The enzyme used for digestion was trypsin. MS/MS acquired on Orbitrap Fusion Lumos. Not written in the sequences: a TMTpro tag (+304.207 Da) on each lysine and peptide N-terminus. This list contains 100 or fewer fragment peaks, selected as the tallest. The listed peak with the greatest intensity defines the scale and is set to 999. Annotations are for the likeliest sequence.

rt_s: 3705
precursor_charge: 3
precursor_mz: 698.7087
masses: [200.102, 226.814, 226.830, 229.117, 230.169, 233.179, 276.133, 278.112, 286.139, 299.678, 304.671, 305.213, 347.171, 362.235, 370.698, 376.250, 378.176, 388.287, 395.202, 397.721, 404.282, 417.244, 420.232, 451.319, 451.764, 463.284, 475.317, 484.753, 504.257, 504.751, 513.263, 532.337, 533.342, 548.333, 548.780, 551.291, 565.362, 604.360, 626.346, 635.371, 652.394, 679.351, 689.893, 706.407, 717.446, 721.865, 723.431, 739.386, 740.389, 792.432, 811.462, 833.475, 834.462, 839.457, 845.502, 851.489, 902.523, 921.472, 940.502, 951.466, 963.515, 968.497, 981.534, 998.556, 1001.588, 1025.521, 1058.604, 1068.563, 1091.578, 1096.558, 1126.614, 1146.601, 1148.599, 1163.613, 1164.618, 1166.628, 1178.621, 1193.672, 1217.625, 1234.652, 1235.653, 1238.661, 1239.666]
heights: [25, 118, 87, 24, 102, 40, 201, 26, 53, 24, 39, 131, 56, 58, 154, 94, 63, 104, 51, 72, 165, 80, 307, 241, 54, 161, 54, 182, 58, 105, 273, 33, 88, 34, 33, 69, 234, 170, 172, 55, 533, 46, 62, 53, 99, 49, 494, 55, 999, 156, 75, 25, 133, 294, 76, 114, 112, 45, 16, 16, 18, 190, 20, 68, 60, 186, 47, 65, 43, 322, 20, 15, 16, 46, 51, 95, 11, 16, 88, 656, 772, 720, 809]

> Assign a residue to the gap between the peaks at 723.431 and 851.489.
Gap 128.058: glutamine (Q), residue mass 128.059.

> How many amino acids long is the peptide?
A total of 14 residues.

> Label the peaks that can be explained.
276.133 int. GAF
286.139 int. VEG
305.213 intact tag
347.171 int. AFQ
376.250 b1
417.244 y5-H2O++
451.319 y1
463.284 b2
548.333 y2-NH3
565.362 y2
626.346 b3
635.371 y3-NH3
652.394 y3
706.407 y4-NH3
723.431 y4
740.389 b4
811.462 a5
833.475 y5-H2O
834.462 y5-NH3
839.457 b5
851.489 y5
940.502 a6
951.466 b6-NH3
968.497 b6
981.534 y6-NH3
998.556 y6
1025.521 b7
1068.563 a8
1096.558 b8
1126.614 y8

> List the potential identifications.
  ASYNVEGAFQASNK: 0.99
Likely interfering peptide: GLELQGVGYR [z=2] - y3 395.202, b2 475.317, y5 551.291, b3 604.360, y6 679.351, b4 717.446, y7 792.432, b5 845.502, b6 902.523, y8 921.472, b7 1001.588